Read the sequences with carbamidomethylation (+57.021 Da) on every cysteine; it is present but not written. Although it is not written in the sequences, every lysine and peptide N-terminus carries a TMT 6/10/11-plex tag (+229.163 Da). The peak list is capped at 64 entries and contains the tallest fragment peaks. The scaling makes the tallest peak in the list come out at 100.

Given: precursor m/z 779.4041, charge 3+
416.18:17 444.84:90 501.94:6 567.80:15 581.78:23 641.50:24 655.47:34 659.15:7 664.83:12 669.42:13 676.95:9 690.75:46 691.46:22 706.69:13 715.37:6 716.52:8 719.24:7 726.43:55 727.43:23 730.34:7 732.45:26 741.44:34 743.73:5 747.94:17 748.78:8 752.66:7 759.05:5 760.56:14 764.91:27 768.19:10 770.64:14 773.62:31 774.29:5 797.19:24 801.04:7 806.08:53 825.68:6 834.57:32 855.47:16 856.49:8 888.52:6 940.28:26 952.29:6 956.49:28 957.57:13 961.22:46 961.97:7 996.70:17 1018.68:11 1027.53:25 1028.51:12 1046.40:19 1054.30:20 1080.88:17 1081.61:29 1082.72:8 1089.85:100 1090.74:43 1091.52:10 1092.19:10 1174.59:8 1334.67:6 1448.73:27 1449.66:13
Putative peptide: ADKDNCFATEGPNLVAR
Confidence in the match: secure
Other candidates: none close
Formula: C94[13C]8H164N26[15N]2O32S; Precursor error: -3.9 ppm; Cleavages seen: 14 of 16; Protein: Albumin (Alb, P02770); Protein positions: 586-602; Protein's organism: Rattus norvegicus; Neutral mass: 2335.190 Da; Termini: one end was not made by the enzyme; Order not shown by the fragments: K3-D4, P12-N13
Peak labels: 416.18 (b2+), 444.84 (b4++), 501.94 (b5++), 581.78 (b6++), 655.47 (b7++), 669.42 (y6+), 690.75 (b8++), 726.43 (y7+), 727.43 (y7+ isotope), 732.45 (b9-H2O++), 741.44 (b9++), 806.08 (b10++), 834.57 (b11++), 855.47 (y8+), 856.49 (y8+ isotope), 888.52 (b4+), 940.28 (b13++), 956.49 (y9+), 957.57 (y9+ isotope), 961.22 (y15++), 996.70 (b14++), 1018.68 (y16++), 1027.53 (y10+), 1028.51 (y10+ isotope), 1046.40 (b15++), 1081.61 (b16++), 1174.59 (y11+), 1334.67 (y12+), 1448.73 (y13+), 1449.66 (y13+ isotope)

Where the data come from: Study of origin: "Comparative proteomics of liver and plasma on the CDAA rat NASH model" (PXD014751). The sample derives from Rattus norvegicus. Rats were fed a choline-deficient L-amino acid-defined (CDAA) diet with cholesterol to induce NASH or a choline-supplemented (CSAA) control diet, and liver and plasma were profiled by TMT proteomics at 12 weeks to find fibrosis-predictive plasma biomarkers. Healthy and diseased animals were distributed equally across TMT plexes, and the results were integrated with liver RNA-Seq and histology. Digestion enzyme: trypsin. Fragmentation: CID; instrument: Orbitrap Fusion Lumos. Fragment masses are of low resolution, good to about 0.5 m/z.